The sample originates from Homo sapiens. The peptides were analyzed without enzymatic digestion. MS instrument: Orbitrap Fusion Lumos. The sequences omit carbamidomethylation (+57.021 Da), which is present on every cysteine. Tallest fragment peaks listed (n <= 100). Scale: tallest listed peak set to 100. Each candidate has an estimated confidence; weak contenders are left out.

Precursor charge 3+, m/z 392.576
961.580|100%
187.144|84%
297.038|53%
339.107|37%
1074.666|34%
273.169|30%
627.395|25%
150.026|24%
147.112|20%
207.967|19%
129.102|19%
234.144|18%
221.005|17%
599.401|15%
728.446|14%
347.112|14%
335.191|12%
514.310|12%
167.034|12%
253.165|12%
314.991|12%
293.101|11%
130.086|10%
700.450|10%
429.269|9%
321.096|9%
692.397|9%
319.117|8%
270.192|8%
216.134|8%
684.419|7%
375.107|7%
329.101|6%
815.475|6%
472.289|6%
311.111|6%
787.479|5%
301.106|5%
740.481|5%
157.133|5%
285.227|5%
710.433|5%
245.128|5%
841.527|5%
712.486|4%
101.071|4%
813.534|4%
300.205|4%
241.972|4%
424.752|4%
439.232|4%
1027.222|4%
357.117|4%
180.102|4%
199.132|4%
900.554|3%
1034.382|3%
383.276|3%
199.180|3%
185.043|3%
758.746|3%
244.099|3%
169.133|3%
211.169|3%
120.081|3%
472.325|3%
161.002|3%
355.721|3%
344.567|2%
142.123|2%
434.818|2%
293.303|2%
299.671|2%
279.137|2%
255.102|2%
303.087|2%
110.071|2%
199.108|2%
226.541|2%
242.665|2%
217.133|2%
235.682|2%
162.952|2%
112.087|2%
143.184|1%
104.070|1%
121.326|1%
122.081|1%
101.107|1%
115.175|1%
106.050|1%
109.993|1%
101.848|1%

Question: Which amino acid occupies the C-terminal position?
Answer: Lysine [K].

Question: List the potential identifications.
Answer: TLLRPFITSK, probability 99%

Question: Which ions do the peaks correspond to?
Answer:
- y1 +K, 147.112
- y2 +S, 234.144
- y3 +T, 335.191
- y6 +PFI, 692.397
- y7^2 +R, 424.752
- y8 +L, 961.580
- y9 +L, 1074.666
- b4^2, 242.665
- b6 +PF, 728.446
- b7 +I, 841.527
- y1-18, 129.102
- y1-17, 130.086
- y2-18, 216.134
- y8-18^2, 472.289
- b6-18, 710.433
- b6-18^2, 355.721
- a2, 187.144
- a6, 700.450
- a7, 813.534
- int. LLR, 383.276
- int. LRPF, 514.310
- imm(K), 101.107
- imm(R-17), 112.087
- imm(F), 120.081

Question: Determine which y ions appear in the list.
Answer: y1, y2, y3, y6, y7, y8 and y9.